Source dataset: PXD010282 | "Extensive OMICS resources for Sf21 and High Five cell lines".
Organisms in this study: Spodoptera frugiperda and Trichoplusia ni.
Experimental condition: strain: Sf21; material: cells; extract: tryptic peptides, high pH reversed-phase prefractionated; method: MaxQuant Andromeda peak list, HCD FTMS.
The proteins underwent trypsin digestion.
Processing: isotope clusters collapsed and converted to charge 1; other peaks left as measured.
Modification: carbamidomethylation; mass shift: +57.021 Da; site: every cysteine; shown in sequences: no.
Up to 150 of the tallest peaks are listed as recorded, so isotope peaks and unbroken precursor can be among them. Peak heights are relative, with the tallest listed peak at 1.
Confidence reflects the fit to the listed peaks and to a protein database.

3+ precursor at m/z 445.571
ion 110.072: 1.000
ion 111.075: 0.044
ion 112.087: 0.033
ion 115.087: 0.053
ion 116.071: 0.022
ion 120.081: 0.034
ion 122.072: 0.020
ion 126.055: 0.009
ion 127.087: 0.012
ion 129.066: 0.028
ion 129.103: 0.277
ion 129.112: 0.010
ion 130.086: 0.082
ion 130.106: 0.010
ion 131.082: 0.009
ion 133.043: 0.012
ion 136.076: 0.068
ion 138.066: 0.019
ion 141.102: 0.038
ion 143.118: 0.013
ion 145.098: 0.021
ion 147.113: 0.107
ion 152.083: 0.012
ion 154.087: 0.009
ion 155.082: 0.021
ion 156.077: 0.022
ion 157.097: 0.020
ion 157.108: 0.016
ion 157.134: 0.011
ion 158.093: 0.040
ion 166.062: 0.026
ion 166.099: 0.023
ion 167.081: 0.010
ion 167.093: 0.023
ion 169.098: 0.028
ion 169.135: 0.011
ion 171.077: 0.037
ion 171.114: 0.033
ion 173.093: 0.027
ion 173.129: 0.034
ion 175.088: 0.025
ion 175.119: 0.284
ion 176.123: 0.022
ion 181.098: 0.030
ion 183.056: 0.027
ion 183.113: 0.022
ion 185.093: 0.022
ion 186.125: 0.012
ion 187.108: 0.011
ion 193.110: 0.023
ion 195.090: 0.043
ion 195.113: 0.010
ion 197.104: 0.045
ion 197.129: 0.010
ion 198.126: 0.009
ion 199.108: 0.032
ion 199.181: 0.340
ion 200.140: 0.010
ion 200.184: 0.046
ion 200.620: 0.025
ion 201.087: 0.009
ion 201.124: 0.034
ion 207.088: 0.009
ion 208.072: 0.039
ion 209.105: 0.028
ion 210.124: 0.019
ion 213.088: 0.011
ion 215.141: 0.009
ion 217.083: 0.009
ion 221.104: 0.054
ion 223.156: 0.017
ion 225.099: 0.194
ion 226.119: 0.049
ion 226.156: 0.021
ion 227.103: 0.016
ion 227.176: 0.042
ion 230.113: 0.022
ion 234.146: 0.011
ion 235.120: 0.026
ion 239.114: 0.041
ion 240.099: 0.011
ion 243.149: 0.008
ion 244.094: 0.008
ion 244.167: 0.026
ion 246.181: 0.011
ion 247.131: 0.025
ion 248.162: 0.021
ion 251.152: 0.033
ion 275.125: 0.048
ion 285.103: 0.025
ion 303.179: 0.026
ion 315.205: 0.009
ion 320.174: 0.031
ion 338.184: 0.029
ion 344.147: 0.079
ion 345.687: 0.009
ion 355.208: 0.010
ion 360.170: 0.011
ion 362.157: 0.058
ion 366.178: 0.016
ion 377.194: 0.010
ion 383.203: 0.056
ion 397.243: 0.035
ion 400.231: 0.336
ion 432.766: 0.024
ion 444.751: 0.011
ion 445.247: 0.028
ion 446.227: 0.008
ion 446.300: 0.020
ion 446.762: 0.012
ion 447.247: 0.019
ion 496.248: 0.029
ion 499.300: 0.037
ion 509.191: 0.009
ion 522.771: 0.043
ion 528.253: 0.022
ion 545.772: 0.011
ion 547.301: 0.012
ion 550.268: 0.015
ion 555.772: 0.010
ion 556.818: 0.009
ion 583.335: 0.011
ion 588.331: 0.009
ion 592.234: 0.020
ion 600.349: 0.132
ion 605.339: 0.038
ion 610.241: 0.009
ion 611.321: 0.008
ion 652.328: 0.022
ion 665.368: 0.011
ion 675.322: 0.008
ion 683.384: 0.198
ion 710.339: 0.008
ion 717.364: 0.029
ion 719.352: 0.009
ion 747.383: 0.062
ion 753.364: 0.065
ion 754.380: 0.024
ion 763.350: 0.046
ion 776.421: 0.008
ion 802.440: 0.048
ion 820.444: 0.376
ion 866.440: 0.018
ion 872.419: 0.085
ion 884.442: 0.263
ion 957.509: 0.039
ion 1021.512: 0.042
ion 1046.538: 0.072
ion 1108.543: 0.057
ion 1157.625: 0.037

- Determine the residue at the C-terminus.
  R, arginine.

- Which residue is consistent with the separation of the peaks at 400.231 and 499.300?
  They sit 99.069 apart, and that matches valine (V) (residue mass 99.068).

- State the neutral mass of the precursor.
  1333.691 Da, where the mass equals 3 times (m/z − 1.00728).

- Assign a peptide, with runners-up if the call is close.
  LISHHM(ox)TVPQR - 99%

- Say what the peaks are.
  110.07 (H immonium); 111.08 (H immonium 13C); 112.09 (R-NH3 immonium); 129.11 (R immonium); 157.11 (y1-H2O); 158.09 (y1-NH3); 169.14 (internal VP-CO); 173.13 (internal IS-CO); 175.12 (y1); 176.12 (y1 13C); 183.11 (internal IS-H2O); 197.10 (internal SH-CO); 197.13 (internal VP); 198.13 (internal PQ-CO); 199.18 (a2); 200.18 (a2 13C); 200.62 (y3^2); 201.12 (internal IS); 207.09 (internal SH-H2O); 225.10 (internal SH); 226.12 (internal PQ); 227.18 (b2); 247.13 (internal HH-CO); 275.13 (internal HH); 285.10 (internal HM(ox)); 303.18 (y2); 320.17 (internal ISH-H2O); 338.18 (internal ISH); 344.15 (internal SHH-H2O); 362.16 (internal SHH); 383.20 (y3-NH3); 400.23 (y3); 499.30 (y4); 509.19 (internal SHHM(ox)); 545.77 (y9-H2O^2); 588.33 (b5); 600.35 (y5); 611.32 (y10^2); 683.38 (y6-CH4SO); 747.38 (y6); 820.44 (y7-CH4SO); 866.44 (y7-H2O); 884.44 (y7); 957.51 (y8-CH4SO); 1021.51 (y8); 1108.54 (y9); 1157.63 (y10-CH4SO)

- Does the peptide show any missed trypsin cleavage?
  None present.